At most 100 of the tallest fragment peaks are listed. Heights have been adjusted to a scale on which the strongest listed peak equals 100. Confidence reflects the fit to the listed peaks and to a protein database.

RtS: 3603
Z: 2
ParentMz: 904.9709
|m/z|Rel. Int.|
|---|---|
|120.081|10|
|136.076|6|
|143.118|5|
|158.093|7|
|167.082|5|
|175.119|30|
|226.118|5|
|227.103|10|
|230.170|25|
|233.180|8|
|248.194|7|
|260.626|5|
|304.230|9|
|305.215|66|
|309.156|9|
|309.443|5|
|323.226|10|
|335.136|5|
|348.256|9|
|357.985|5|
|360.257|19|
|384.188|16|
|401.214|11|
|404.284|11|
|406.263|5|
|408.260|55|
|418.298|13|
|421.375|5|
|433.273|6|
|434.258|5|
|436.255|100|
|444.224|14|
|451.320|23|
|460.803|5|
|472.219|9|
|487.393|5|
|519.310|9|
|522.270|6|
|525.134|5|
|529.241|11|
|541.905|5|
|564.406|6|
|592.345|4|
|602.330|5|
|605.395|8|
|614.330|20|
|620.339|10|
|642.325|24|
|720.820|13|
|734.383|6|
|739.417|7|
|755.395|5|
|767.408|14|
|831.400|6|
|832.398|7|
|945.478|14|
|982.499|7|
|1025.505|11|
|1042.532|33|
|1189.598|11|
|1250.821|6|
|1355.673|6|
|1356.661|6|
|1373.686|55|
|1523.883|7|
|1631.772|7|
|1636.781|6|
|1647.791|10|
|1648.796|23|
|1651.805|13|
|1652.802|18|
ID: (+304.21)-MPSFPPNYGLPER
ID confidence: 99%
Modified residues: a TMTpro tag on the N-terminus
Chemical formula: C77[13C]7H126N18[15N]2O22S
Theoretical neutral mass: 1807.9252 Da
Precursor error: +1.1 ppm
Cleavages seen: 7 of 12
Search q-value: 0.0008
Species: Rattus norvegicus
Neutral mass: 1807.927 Da
Order taken from the database: P2-S3, P6-N7, Y8-L10, P11-E12
Fragment annotation: y1 (175.119), y3 (401.214), y6 (734.383), y8 (945.478), y9 (1042.532), y10 (1189.598), y12 (1373.686), b1 (436.255), b3 (620.339), b4 (767.408), y1-17 (158.093), y3-17 (384.188), y7-17 (831.400), y9-17 (1025.505), y12-18 (1355.673), y12-17 (1356.661), b3-18 (602.330), a1 (408.260), a3 (592.345), a4 (739.417), int(PE) (227.103), int(PPN) (309.156), int(NYG) (335.136), int(PPNY) (472.219), int(PPNYG) (529.241), int(PPNYGL) (642.325), Imm-F (120.081), Imm-Y (136.076), tag ion (305.215)

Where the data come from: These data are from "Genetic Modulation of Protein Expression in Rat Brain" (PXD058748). Derived from Rattus norvegicus. Experimental condition: material: whole brain. The digestion used trypsin. Peptides were fragmented with HCD and the spectra were recorded on Orbitrap Fusion.